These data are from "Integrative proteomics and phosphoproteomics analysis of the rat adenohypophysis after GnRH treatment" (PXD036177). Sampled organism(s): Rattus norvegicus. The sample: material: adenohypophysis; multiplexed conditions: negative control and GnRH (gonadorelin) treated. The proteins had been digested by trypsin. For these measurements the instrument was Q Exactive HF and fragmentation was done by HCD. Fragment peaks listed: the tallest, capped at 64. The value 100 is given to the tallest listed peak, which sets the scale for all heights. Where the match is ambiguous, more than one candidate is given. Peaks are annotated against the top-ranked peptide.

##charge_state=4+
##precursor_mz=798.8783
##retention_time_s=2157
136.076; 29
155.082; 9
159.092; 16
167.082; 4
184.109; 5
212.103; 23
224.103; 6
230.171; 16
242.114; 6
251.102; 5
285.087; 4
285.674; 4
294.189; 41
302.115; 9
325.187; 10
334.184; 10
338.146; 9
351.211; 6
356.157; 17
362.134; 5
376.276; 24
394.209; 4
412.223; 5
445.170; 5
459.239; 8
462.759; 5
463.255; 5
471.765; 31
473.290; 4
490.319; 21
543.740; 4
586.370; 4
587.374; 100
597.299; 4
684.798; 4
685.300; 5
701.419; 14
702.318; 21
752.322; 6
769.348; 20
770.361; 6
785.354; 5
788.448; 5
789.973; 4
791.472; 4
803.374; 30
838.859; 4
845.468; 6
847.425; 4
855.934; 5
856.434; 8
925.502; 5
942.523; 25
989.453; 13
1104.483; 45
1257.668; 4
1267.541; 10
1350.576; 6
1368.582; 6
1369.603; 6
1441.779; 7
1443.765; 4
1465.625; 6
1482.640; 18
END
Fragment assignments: 587.374: y3 | 1104.483: b7 | 294.189: y3^2+ | 471.765: y7^2+ | 803.374: b5 | 136.076: imm(Y) | 942.523: y7 | 376.276: y1 | 212.103: internal-NP | 490.319: y2 | 1482.640: b10 | 356.157: internal-PGSN | 230.171: whole tag | 159.092: imm(W) | 701.419: y4 | 989.453: b6 | 1267.541: b8 | 325.187: internal-PNL | 155.082: internal-PG | 302.115: internal-WD | 459.239: b2 | 856.434: y15^2+ isotope | 1368.582: b9 | 242.114: internal-PGS | 845.468: y6 | 351.211: y4^2+ | 1350.576: b9-H2O | 224.103: internal-PGS-H2O | 462.759: y7-H2O^2+ | 412.223: internal-PNLS | 925.502: y7-NH3 | 788.448: y5 | 184.109: internal-NP-CO | 855.934: y15^2+ | 463.255: y7-NH3^2+ | 685.300: b4-NH3 | 473.290: y2-NH3 | 597.299: internal-PNLSGQ | 847.425: y15-NH3^2+ | 285.674: y3-NH3^2+
First choice: [TMT6plex]-NDQDTWDYTNPNLSGQGDPGSNPNK[TMT6plex] [high]
Monoisotopic mass: 3191.4798 Da
Precursor error: +1.4 ppm
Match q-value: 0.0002
From protein: Heterogeneous nuclear ribonucleoprotein L (Hnrnpl, F1LQ48)
Position in protein: 275-299
Species: Rattus norvegicus
Observed mass: 3191.484 Da
Order taken from the database: N1-D2, Q3-T5, P11-D18